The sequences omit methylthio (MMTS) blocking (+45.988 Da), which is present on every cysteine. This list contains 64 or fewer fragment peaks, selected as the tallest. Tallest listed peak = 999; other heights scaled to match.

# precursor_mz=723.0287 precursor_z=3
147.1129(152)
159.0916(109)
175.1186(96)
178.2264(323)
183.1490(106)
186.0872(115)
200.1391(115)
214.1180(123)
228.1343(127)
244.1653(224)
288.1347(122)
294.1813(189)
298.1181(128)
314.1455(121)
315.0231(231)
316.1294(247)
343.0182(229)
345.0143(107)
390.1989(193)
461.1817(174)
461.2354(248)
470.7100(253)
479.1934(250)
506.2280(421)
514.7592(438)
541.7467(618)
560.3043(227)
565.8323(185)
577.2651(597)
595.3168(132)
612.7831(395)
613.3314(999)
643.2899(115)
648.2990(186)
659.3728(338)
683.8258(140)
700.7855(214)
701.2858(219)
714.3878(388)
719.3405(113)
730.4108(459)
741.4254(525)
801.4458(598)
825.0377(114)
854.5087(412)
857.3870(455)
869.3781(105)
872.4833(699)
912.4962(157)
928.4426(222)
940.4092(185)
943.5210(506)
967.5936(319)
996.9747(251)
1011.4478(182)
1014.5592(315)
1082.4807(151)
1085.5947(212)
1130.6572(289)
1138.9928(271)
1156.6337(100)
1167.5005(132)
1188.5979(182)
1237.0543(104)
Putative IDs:
1. GQQGGGSEPAAAAAAAAAAVVAAGDK: 99%
Modified residues: none | Theoretical neutral mass: 2166.0665 Da | Protein match: Poly(U)-binding-splicing factor PUF60 (Puf60, Q3UEB3) | Protein positions: 12-37
Annotated peaks: 147.1129: y1+, 186.0872: b2+, 214.1180: int AAA, 314.1455: b3+, 390.1989: y4+, 461.2354: y5+, 560.3043: y6+, 659.3728: y7+, 701.2858: b8+, 730.4108: y8+, 801.4458: y9+, 869.3781: b10+, 872.4833: y10+, 940.4092: b11+, 943.5210: y11+, 1011.4478: b12+, 1014.5592: y12+, 1082.4807: b13+, 1085.5947: y13+, 1156.6337: y14+

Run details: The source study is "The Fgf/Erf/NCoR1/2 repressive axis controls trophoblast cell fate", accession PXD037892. Organism: Mus musculus. The sample: strain: TSGFP trophoblast stem cell line; material: trophoblast stem cells; genotype: Tbl1x-3xFlag overexpression; treatment: PD0325901; dose: 3 µM; extract: anti-FLAG co-immunoprecipitation of nuclear extract, on-bead digest; method: Orbitrap Fusion Lumos. The proteins were cleaved with trypsin. The experiment used HCD for fragmentation.